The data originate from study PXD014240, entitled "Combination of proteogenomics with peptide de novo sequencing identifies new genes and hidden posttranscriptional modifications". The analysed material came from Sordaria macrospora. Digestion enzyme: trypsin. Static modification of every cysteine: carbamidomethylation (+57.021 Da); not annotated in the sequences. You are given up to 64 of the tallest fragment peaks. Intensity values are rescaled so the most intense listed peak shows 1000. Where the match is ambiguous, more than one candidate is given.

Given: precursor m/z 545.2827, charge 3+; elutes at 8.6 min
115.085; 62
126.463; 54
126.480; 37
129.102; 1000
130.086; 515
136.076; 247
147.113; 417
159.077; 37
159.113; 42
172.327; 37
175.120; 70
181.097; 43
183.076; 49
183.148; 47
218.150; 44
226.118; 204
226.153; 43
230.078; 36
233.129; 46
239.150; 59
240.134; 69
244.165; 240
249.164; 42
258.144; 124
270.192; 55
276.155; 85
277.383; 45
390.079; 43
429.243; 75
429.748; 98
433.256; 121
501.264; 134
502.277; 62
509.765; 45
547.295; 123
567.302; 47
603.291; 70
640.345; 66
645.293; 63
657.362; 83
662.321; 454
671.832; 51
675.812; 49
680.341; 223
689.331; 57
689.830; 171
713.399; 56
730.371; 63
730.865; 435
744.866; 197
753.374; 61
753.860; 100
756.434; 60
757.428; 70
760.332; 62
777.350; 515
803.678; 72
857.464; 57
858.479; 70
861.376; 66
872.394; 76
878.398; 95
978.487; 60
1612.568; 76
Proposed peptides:
1) RLYNDDTVRPQEK [confident, 99%]
Modifications: none
Matched intensity: 58%
Source protein: Glycosyltransferase family 28 N-terminal domain-containing protein (SMACR_05173, A0A8S8ZVY4)
Location: 833-845
Cleavage: one end was not made by the enzyme
Assignments:
  147.113 y1
  276.155 y2
  501.264 y4
  657.362 y5
  756.434 y6
  429.243 y7(2+)
  270.192 b2
  433.256 b3
  547.295 b4
  662.321 b5
  777.350 b6
  878.398 b7
  129.102 y1-H2O
  130.086 y1-NH3
  258.144 y2-H2O
  640.345 y5-NH3
  645.293 b5-NH3
  760.332 b6-NH3
  861.376 b7-NH3
  226.118 int(PQ)
  230.078 int(ND)
  136.076 imm. Y